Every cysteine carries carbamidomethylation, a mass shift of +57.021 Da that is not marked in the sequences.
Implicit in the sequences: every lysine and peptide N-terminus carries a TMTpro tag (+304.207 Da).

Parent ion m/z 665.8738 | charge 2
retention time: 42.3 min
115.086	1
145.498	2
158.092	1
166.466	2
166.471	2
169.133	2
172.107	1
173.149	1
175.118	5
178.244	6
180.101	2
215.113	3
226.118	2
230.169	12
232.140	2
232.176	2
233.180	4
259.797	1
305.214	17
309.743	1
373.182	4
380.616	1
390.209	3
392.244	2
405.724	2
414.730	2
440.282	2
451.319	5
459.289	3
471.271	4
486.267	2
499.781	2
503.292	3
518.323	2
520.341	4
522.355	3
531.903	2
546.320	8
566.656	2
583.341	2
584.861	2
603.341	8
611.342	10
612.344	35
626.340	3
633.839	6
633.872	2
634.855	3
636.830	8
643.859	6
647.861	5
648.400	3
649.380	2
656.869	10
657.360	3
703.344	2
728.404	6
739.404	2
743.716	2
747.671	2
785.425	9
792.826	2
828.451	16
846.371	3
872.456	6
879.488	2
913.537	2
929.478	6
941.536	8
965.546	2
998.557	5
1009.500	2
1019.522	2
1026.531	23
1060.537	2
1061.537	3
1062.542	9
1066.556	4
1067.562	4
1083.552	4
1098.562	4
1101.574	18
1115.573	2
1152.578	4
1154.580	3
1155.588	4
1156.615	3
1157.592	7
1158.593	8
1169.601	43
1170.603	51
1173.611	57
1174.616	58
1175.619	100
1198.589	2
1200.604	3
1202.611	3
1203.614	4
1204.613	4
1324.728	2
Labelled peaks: y1 at 175.118, y2 at 232.140, y4 at 390.209, y5 at 503.292, y7 at 728.404, y8 at 785.425, y9 at 872.456, y10 at 929.478, b2 at 459.289, b3 at 546.320, b4 at 603.341, b6 at 828.451, b7 at 941.536, b8 at 998.557, y1-NH3 at 158.092, y2-NH3 at 215.113, y4-NH3 at 373.182, y5-NH3 at 486.267, a3 at 518.323, a7 at 913.537, precursor-H2O++ at 656.869, precursor-NH3++ at 657.360, cleaved tag at 305.214
Ranking:
1. PGSGPQLGTGR, probability 0.99
Modifications: only the fixed ones | Precursor mass error: +0.4 ppm | Explained intensity: 18% | Bond coverage: 9 of 10 | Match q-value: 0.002 | Source protein: PDZ domain-containing protein GIPC1 (GIPC1, O14908) | Location: 230-240 | Taxon: Homo sapiens | Neutral mass: 1329.733 Da | Order not shown by the fragments: P5-Q6

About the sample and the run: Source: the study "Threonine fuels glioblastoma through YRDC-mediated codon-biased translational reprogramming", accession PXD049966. The sample is from Homo sapiens. Experimental condition: strain: GSC456; material: glioblastoma stem cells; health: glioblastoma; fraction: 04. Proteolytic enzyme: trypsin. For these measurements the instrument was Orbitrap Fusion Lumos and fragmentation was done by HCD.